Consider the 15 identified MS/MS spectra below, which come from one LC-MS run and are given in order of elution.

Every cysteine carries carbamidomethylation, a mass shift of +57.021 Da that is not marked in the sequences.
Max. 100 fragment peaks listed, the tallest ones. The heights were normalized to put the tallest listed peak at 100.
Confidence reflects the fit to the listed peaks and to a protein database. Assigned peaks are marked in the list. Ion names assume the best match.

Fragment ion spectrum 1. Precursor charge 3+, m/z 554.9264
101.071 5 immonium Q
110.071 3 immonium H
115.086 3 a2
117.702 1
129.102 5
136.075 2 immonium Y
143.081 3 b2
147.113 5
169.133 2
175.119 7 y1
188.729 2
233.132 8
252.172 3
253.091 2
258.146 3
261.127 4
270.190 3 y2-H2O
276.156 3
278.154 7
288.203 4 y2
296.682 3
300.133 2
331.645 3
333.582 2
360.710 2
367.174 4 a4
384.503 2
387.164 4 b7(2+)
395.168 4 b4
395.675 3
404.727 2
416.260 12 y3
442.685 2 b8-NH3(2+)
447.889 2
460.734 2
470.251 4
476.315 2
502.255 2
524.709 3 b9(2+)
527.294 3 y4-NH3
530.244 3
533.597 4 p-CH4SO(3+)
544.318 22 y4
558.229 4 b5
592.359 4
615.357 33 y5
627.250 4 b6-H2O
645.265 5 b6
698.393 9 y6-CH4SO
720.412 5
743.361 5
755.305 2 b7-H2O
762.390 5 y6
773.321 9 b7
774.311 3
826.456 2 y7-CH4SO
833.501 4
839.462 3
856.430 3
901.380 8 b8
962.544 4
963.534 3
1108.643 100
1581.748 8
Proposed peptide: AADHYSQQM[Oxidation]AQQLR
Match probability: 99%

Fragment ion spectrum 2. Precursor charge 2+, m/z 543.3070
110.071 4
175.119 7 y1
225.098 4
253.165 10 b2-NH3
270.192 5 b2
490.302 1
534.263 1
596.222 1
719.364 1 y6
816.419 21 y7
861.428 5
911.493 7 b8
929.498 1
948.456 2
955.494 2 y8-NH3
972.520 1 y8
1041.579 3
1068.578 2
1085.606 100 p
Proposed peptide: LRPTITNDR
Match probability: 99%

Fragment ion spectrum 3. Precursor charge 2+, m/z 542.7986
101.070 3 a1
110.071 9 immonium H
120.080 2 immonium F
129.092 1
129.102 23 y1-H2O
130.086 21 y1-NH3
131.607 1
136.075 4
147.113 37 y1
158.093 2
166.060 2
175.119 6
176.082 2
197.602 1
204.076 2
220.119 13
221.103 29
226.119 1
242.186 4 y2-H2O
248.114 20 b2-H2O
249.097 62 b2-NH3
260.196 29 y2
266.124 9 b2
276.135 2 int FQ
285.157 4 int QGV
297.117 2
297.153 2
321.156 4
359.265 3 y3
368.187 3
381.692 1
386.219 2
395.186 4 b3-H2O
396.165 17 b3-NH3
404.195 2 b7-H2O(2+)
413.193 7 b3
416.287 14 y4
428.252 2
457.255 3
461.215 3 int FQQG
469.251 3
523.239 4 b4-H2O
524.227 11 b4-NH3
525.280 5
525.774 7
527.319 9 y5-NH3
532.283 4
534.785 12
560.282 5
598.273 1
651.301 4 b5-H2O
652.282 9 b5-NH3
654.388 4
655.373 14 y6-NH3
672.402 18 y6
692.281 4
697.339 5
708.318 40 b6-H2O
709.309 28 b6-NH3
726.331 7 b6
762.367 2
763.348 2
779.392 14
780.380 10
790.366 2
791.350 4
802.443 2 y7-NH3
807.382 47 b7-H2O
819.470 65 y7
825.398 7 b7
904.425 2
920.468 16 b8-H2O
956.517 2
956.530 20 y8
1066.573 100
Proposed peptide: QHFQQGVIK
Match probability: 99%

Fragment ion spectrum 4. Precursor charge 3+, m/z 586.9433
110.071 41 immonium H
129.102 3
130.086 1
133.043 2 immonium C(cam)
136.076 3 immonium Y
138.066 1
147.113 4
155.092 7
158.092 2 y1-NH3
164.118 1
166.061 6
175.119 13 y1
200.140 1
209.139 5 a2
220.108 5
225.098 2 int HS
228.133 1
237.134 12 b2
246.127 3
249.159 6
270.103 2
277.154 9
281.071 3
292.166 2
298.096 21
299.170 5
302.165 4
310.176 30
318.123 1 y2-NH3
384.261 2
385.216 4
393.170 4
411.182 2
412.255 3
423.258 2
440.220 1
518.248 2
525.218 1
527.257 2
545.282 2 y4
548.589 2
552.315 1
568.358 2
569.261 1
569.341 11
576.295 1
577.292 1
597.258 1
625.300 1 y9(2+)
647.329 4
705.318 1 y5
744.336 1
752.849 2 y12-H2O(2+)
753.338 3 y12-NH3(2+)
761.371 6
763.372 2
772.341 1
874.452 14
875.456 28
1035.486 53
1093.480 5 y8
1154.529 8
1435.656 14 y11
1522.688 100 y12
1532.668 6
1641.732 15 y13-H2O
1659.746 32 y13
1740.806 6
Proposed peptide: VHSGERPYQCPICR
Match probability: 99%
Another precursor seems to contribute: HCLNACIQR/2 at m/z 586.28, with 298.096 -> b2 | 411.182 -> b3 | 576.295 -> y4 | 647.329 -> y5 | 761.371 -> y6 | 874.452 -> y7

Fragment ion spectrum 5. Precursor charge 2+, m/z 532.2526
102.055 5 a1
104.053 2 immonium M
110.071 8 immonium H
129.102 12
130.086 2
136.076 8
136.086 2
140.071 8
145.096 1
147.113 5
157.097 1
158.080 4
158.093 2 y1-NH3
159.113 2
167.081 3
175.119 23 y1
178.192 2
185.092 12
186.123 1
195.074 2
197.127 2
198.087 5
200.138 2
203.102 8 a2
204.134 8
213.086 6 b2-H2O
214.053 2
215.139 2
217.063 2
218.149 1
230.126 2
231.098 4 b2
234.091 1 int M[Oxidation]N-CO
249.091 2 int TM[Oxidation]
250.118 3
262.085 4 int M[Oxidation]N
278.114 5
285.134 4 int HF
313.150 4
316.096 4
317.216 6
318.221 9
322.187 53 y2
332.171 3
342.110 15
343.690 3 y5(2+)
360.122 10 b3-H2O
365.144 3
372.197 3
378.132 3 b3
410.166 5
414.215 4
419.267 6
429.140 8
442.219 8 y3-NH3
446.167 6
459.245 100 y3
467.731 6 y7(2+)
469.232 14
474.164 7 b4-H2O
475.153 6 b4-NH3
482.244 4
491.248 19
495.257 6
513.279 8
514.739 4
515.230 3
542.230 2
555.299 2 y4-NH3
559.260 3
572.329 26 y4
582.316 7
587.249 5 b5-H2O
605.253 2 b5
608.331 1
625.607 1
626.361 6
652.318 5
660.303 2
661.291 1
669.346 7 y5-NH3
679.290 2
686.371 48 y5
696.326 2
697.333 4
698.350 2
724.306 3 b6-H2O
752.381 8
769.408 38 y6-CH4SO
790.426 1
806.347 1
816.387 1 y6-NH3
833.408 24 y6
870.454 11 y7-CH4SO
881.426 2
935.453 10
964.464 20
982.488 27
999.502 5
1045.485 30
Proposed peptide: ETM[Oxidation]NIHFR
Match probability: 99%

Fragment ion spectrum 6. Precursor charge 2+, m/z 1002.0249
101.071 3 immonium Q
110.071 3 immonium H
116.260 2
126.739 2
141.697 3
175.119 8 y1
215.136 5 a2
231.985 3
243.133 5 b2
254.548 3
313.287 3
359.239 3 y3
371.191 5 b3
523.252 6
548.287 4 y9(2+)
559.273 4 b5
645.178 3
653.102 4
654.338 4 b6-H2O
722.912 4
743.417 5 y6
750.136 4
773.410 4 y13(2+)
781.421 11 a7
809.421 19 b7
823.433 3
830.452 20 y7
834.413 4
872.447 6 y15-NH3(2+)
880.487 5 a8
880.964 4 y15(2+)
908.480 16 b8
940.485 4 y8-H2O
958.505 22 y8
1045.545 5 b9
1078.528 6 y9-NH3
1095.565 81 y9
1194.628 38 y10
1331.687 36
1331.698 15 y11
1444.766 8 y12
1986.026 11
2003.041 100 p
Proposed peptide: LEQSTLHVHQSQQQALR
Match probability: 99%

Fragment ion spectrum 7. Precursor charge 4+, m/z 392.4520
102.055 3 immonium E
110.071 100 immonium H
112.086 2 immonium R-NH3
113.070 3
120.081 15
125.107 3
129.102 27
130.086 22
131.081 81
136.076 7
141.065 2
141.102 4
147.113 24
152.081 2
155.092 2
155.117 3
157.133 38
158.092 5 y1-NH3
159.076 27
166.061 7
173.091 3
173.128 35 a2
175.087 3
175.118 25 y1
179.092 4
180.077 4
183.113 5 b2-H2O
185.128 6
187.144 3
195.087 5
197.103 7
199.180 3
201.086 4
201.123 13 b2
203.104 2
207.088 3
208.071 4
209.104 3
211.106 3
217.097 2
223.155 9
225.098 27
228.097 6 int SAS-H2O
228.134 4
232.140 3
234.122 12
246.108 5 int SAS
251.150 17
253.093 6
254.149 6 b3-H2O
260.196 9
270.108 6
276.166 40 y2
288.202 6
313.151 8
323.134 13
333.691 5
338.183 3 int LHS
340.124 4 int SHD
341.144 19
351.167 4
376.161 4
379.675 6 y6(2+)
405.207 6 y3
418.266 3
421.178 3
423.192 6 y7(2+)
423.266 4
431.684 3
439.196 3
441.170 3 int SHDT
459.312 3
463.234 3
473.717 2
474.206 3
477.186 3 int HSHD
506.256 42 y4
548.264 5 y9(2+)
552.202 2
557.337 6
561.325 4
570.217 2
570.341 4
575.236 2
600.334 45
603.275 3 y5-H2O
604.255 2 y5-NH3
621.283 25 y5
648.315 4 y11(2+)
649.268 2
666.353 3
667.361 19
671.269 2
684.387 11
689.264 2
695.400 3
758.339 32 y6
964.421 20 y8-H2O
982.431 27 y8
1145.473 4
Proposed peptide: LSASLLHSHDTETR
Match probability: 99%

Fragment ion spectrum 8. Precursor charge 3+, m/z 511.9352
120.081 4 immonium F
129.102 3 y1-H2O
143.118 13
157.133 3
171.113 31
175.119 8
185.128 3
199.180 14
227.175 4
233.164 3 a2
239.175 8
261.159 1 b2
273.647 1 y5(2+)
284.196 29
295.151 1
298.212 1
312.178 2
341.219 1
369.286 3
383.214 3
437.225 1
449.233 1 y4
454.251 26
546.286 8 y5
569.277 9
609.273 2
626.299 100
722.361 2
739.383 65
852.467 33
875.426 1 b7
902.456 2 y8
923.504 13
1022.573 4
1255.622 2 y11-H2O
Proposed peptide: LFENKENLPSSQK
Match probability: 90%

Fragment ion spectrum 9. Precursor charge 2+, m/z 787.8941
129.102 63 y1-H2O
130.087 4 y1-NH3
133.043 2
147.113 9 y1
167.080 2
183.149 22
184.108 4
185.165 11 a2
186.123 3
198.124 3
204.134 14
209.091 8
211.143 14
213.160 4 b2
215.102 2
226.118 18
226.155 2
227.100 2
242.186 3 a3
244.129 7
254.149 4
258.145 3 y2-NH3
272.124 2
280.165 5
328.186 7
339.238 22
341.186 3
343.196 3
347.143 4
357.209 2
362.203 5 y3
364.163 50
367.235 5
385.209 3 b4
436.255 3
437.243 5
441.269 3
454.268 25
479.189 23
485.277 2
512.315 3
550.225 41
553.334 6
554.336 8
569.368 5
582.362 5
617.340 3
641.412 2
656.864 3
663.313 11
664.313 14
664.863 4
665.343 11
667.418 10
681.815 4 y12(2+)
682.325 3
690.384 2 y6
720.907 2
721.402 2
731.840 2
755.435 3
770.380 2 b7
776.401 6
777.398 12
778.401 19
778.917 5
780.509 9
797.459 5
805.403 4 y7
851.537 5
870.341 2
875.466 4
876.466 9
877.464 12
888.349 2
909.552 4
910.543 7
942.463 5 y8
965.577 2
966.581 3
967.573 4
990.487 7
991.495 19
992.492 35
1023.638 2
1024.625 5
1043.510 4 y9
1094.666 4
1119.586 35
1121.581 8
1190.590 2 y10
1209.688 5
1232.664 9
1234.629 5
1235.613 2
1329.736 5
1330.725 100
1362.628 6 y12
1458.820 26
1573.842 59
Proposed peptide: LVGDFTHDQSISQK
Match probability: 90%

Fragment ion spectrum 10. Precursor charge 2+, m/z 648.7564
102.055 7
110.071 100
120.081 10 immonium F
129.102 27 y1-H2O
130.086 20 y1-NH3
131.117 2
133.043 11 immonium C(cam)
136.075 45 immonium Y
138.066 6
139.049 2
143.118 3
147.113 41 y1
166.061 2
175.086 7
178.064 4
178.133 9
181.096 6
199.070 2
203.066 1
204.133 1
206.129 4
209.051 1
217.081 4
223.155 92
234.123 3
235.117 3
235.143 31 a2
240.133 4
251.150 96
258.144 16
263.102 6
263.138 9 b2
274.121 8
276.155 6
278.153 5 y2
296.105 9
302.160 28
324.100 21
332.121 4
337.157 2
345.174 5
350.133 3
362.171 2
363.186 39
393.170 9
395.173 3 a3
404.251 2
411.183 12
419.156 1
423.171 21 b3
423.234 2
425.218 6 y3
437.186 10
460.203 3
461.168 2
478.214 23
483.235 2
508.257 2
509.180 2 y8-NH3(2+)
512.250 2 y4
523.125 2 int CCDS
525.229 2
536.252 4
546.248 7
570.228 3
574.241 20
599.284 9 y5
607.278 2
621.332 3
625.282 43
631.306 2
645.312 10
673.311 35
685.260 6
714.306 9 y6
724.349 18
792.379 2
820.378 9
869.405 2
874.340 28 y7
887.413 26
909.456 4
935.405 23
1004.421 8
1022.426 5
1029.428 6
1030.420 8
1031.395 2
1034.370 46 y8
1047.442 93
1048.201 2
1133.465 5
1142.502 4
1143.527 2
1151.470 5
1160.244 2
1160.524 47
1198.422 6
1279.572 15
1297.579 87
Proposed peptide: VYCCDSSFMK
Match probability: 99%

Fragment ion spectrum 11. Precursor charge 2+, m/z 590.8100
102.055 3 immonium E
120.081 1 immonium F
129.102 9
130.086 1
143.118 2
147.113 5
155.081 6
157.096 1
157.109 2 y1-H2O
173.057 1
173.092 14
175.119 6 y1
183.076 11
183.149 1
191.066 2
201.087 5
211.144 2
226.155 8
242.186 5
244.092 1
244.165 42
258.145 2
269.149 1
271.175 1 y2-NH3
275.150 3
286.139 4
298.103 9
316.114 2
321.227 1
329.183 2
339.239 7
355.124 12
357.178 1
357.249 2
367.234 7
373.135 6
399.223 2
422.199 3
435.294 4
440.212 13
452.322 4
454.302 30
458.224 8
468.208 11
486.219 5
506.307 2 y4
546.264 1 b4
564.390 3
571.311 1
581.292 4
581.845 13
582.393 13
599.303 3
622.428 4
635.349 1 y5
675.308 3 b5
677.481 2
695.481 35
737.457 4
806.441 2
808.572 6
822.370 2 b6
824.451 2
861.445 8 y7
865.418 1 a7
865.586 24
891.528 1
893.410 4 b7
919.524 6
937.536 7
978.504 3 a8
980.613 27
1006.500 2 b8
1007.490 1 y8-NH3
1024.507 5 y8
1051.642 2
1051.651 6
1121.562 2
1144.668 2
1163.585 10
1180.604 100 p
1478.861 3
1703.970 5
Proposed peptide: RYPEEFALR
Match probability: 90%

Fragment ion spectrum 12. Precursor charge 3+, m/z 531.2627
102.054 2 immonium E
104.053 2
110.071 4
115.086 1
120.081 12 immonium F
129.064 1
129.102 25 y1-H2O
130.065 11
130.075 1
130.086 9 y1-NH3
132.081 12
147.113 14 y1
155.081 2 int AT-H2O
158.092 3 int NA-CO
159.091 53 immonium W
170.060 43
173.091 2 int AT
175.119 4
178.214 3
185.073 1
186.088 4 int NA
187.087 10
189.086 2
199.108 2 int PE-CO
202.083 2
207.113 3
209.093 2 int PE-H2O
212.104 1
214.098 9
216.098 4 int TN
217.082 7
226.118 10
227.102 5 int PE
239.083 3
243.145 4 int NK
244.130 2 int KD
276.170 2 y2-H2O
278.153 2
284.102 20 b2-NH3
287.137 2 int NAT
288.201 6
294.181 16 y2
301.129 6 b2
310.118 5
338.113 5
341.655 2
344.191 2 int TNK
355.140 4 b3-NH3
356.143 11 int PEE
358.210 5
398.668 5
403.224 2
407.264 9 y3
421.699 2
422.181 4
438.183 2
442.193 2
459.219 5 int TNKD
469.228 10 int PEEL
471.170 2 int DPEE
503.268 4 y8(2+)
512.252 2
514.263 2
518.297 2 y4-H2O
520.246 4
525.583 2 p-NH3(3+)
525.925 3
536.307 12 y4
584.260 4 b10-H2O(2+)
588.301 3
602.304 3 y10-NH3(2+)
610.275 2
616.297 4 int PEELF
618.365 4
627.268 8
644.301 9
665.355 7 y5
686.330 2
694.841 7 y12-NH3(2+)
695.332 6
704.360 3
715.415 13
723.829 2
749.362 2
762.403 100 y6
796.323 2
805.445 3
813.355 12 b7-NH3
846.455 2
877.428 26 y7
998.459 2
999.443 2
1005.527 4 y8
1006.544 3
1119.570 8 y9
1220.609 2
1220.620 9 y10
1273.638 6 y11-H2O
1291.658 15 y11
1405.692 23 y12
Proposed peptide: WNATNKDPEELFK
Match probability: 99%

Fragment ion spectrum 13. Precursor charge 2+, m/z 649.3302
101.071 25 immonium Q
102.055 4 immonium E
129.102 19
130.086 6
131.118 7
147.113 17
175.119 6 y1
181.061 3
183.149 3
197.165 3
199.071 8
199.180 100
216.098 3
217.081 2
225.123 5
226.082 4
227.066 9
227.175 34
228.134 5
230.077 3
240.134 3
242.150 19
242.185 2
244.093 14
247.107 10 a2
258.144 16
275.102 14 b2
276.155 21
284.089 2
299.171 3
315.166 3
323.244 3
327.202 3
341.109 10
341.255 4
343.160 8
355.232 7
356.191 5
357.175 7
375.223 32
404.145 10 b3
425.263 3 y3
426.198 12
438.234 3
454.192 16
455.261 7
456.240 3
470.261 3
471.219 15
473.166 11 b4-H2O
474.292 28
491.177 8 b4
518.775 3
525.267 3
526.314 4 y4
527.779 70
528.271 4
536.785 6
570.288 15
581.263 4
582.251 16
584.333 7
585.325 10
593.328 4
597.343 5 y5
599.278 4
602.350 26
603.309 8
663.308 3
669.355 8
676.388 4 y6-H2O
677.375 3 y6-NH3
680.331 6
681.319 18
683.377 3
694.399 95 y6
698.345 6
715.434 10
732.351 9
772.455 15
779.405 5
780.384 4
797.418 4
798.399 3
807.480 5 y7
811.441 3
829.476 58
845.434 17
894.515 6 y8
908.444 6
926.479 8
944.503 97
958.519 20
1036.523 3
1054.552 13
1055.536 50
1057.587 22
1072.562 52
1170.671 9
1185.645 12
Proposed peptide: [Gln->pyro-Glu]-QYESLPATHIR
Match probability: 90%

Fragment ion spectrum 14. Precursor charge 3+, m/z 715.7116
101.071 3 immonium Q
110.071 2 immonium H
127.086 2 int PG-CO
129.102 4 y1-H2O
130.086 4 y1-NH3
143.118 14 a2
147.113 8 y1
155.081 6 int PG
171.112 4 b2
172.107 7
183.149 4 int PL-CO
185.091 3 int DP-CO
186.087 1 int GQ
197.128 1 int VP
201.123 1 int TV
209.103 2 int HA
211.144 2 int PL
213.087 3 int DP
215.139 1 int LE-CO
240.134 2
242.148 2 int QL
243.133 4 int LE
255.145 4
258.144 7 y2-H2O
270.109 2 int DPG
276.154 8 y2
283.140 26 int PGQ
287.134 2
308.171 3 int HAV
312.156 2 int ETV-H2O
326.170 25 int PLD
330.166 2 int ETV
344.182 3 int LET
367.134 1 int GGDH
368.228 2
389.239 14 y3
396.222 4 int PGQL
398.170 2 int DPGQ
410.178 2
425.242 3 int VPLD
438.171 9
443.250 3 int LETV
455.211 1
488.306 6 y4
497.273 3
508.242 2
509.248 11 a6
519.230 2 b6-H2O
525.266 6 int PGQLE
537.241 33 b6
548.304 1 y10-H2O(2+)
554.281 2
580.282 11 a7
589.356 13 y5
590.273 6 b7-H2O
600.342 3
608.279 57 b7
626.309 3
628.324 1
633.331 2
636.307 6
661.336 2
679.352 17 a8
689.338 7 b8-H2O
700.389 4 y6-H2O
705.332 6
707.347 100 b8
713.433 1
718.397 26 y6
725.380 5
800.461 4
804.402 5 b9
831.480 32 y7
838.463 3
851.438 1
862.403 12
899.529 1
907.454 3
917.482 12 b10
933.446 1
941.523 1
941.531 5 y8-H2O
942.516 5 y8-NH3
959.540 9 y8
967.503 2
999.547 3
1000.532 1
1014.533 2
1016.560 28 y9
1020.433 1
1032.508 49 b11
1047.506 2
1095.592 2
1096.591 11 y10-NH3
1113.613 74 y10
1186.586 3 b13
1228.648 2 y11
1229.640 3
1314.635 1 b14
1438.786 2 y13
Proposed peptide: AVGGDHAVPLDPGQLETVLEK
Match probability: 99%

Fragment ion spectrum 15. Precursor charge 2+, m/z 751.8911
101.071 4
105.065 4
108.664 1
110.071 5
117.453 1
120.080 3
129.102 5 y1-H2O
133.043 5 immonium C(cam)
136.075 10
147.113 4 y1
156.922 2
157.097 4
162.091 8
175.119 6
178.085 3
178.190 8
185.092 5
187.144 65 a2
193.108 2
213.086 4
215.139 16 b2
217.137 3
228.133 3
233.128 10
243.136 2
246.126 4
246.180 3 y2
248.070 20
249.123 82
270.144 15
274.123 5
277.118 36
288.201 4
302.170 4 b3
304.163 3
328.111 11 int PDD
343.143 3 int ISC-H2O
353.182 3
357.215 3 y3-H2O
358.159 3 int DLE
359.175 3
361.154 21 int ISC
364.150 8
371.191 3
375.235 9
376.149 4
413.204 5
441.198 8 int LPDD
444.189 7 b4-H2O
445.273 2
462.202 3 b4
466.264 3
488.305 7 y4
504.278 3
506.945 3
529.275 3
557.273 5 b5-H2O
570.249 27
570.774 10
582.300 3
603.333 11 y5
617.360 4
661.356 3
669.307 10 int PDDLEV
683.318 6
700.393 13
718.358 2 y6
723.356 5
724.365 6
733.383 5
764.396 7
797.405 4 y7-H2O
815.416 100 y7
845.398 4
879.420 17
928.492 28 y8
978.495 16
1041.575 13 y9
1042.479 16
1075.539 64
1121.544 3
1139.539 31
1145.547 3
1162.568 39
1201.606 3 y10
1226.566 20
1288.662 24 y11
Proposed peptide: TISCLLPDDLEVK
Match probability: 99%

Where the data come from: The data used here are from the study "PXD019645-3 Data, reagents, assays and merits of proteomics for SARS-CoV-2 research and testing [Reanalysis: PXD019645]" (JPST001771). Cell lysates digested, peptides fractionated into many fractions (possibly stable isotope labelled), analysed by LC-MS/MS on an Orbitrap Fusion Lumos; reanalysed with MaxQuant. Sample details: material: cells. The peptides result from digestion with trypsin. Run on Orbitrap Fusion Lumos.